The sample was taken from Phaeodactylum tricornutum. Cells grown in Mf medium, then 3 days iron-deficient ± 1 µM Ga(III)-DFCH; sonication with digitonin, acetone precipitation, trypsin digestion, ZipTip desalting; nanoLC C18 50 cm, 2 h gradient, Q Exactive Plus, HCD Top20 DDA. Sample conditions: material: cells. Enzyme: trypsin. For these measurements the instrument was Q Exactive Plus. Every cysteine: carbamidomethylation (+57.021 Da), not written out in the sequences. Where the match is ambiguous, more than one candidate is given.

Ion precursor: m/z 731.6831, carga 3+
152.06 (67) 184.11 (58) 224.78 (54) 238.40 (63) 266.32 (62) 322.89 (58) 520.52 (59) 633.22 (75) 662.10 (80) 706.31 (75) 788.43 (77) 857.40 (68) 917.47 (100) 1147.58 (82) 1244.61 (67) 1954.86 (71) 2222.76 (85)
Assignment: SSELM[+15.9949]KQEPTEESNQAQIK
P(correct): 0.60
Next best: none
Fragment matches: y7 (788.43); y8 (917.47); y10 (1147.58); y11 (1244.61)